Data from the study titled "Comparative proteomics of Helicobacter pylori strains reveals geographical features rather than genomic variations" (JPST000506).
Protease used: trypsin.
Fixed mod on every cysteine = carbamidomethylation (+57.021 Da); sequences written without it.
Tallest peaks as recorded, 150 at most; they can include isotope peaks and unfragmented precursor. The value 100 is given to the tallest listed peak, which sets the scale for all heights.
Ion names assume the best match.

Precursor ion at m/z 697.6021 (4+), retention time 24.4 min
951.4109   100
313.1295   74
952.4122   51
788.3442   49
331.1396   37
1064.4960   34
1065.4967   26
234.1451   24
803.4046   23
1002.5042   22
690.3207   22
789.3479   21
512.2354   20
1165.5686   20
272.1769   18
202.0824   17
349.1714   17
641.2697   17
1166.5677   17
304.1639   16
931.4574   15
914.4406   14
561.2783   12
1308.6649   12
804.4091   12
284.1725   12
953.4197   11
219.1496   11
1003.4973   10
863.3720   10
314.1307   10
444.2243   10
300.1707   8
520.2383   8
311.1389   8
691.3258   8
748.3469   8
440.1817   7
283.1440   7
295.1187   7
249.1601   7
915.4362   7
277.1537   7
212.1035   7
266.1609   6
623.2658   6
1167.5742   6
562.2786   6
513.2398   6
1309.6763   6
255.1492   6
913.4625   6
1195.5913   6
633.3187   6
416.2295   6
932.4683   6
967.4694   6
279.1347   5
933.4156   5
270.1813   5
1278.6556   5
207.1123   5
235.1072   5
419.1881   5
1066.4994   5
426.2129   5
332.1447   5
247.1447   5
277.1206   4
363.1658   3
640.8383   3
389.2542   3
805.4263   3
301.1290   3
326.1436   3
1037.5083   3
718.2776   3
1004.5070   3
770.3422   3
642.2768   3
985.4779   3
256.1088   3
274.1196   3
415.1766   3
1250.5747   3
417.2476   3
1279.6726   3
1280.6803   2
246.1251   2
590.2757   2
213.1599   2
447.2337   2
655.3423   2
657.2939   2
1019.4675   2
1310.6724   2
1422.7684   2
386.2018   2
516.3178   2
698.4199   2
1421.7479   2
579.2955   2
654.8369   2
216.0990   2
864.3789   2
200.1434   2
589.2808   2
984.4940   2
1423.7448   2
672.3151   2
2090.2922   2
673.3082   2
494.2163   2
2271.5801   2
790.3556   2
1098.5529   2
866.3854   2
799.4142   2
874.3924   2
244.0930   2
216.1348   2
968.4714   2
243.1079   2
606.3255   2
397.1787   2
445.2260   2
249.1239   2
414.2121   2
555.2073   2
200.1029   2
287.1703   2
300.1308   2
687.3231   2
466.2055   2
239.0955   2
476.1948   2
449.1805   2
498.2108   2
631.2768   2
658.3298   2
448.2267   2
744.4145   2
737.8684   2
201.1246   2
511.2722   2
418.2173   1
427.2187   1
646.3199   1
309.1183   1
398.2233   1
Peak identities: 284.1725 -> y(2) | 447.2337 -> y(3) | 561.2783 -> y(4) | 690.3207 -> y(5) | 803.4046 -> y(6) | 931.4574 -> y(7) | 1002.5042 -> y(8) | 1165.5686 -> y(9) | 1278.6556 -> y(10) | 202.0824 -> b(2) | 266.1609 -> y(2)-H2O | 672.3151 -> y(5)-H2O | 913.4625 -> y(7)-H2O | 914.4406 -> y(7)-NH3 | 984.4940 -> y(8)-H2O | 985.4779 -> y(8)-NH3 | 300.1308 -> internal-NNA | 326.1436 -> internal-PNN | 363.1658 -> internal-YAQ | 386.2018 -> internal-NTGL | 397.1787 -> internal-PNNA | 414.2121 -> internal-LHY | 415.1766 -> internal-HYN | 520.2383 -> internal-LENY | 562.2786 -> y(4) 13C | 691.3258 -> y(5) 13C | 804.4091 -> y(6) 13C | 805.4263 -> y(6) 13C2 | 915.4362 -> y(7)-NH3 13C | 932.4683 -> y(7) 13C | 1003.4973 -> y(8) 13C | 1004.5070 -> y(8) 13C2 | 1166.5677 -> y(9) 13C | 1167.5742 -> y(9) 13C2 | 1279.6726 -> y(10) 13C | 1280.6803 -> y(10) 13C2
Match: NSPNNALLHYNTGLIYAQLENYHK
Chance of being right: 90%
Modified residues: none; Molecular formula: C125H187N35O38; Calculated monoisotopic mass: 2786.3776 Da; Error: +0.6 ppm; Measured neutral mass: 2786.379 Da
Likely interfering peptide: GSWLYFEYDSK, charge 2, m/z 697.82; its peaks: 234.1451 -> y(2) | 331.1396 -> b(3) | 349.1714 -> y(3) | 444.2243 -> b(4) | 512.2354 -> y(4) | 641.2697 -> y(5) | 788.3442 -> y(6) | 951.4109 -> y(7) | 1064.4960 -> y(8) | 1250.5747 -> y(9)